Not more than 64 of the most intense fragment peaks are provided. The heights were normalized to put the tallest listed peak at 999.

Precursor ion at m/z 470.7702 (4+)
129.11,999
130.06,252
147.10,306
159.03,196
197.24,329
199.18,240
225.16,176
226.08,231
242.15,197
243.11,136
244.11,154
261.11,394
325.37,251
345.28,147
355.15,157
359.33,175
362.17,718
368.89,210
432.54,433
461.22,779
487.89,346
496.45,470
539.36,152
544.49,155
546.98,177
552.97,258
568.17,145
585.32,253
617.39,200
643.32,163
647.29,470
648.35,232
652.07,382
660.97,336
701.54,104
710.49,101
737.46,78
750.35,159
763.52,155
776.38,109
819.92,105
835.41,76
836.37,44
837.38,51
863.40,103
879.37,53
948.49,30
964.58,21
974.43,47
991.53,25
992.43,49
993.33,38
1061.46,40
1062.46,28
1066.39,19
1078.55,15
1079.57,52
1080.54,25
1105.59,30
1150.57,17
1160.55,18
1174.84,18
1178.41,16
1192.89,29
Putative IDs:
1. KILDDLRHLESVVTNK | firm
Modified residues: none | Chemical formula: C82H142N24O26 | Monoisotopic mass: 1879.0527 Da | Precursor error: -0.5 ppm | Intensity explained: 67% | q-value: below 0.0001 | Measured neutral mass: 1879.052 Da | Order not shown by the fragments: K1-I2, L6-H8
Fragment annotation: 129.11: y1-H2O; 147.10: y1; 225.16: b2-NH3; 242.15: b2; 244.11: y2-NH3; 261.11: y2; 355.15: b3; 362.17: y3; 368.89: b9+++; 432.54: y11+++; 461.22: y4; 496.45: b8++; 546.98: y14+++; 552.97: b9++; 568.17: b5-NH3; 585.32: b5; 617.39: b10++; 647.29: y6; 652.07: b11-H2O++; 660.97: b11++; 701.54: b12-H2O++; 710.49: b12++; 763.52: y13++; 776.38: y7; 819.92: y14++; 837.38: b7-NH3; 974.43: b8-NH3; 991.53: b8

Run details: Protease used: trypsin. Spectra from Orbitrap Fusion, fragmentation method HCD. Low-resolution MS/MS; allow 0.5 m/z on fragment masses.